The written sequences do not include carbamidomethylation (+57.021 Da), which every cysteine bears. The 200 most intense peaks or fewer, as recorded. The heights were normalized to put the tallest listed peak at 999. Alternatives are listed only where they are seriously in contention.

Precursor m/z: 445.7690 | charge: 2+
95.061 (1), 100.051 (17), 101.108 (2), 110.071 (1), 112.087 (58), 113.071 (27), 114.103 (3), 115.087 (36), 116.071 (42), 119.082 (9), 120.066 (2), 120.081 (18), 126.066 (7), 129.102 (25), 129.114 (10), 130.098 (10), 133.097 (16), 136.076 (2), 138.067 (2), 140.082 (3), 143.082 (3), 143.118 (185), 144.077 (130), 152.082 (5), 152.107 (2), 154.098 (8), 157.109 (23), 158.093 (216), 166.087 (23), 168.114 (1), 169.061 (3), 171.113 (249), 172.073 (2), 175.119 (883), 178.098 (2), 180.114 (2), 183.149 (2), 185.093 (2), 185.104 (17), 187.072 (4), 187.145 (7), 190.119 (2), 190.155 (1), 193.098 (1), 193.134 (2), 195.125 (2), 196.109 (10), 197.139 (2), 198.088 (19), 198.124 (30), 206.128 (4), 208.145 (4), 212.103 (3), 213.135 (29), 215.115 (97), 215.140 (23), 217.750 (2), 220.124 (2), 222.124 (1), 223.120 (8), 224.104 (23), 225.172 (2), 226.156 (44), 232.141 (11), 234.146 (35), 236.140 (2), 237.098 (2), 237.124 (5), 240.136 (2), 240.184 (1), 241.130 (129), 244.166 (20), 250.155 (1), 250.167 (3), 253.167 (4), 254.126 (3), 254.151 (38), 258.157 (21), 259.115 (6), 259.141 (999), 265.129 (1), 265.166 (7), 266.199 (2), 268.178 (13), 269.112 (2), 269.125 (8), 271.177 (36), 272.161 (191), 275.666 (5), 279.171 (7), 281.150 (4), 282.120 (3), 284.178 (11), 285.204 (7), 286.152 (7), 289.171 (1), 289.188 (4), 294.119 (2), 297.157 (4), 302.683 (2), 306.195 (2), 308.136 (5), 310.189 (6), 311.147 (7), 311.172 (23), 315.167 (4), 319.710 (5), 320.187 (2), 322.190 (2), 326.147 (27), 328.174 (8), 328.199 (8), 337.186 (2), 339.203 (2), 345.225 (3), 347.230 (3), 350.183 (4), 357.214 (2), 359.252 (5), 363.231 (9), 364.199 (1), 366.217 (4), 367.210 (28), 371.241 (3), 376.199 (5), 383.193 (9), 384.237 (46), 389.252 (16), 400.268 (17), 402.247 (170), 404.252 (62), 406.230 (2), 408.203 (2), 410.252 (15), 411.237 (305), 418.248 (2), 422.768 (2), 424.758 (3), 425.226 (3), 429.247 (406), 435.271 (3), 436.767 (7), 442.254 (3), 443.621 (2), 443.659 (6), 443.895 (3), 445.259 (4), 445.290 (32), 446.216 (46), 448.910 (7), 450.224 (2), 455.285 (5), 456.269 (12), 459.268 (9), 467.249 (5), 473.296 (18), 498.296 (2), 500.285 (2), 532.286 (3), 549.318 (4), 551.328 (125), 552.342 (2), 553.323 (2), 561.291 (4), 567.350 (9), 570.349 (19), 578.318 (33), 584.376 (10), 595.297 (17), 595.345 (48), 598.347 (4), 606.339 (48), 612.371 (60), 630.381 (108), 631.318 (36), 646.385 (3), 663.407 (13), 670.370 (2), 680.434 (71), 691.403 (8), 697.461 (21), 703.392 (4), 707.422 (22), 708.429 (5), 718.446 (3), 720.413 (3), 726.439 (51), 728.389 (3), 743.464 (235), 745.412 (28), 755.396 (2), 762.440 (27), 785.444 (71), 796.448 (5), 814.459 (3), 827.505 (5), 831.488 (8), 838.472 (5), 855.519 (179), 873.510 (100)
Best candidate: KRGNRLF
Confidence: 0.90
Close rivals: none found
Monoisotopic mass: 889.5246 Da
Intensity explained: 6%
Residues the ladder does not order: none
Fragment ions:
a1: 101.108
imm R-NH3: 112.087
imm F: 120.081
imm R: 129.114
y1: 166.087
b4-NH3 2+: 220.124
b2-NH3: 268.178
y2: 279.171
b2: 285.204
b6 2+: 363.231
y3-NH3: 418.248
y3: 435.271
parent-H2O 2+: 436.767
b4: 456.269
y4-NH3: 532.286
y4: 549.318
a5: 584.376
b5-NH3: 595.345
y5: 606.339
b5: 612.371
y6-NH3: 745.412
y6: 762.440

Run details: The sample analysed here came from Caenorhabditis elegans. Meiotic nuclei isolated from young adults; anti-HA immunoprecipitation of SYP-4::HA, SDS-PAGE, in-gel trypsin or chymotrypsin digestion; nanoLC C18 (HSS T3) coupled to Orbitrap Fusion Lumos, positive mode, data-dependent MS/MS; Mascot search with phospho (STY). The protein sample was treated with chymotrypsin for digestion.